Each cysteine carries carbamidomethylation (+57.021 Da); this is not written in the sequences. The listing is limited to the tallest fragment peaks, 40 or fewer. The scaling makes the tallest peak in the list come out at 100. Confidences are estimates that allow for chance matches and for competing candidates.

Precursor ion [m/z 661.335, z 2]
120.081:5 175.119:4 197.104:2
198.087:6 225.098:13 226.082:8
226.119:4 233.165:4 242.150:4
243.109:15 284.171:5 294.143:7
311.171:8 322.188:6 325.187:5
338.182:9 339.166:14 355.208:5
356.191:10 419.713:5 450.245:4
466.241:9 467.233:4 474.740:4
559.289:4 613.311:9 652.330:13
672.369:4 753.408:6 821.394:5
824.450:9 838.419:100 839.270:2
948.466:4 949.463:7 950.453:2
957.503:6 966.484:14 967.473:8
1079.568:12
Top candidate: QNLQPQYQFR
Reliability: 0.99
Mods: none
Chemical formula: C59H88N18O17
Calculated mass: 1320.6575 Da
Share of listed intensity explained: 73%
Cleavages seen: 7 of 9
Species: Homo sapiens
Neutral mass: 1320.655 Da
Order not shown by the fragments: Q1-N2, P5-Q6
Assigned peaks:
F immonium	120.081
y1	175.119
b2-18	225.098
b2-17	226.082
internal QP	226.119
internal LQ	242.150
b2	243.109
y2	322.188
b3-18	338.182
b3-17	339.166
b3	356.191
y6^2	419.713
y3	450.245
b4-18	466.241
y4	613.311
prec-18^2	652.330
y6-17	821.394
y6	838.419
y7	966.484
y8	1079.568

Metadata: Origin (species): Homo sapiens. Which fragmentation method? HCD.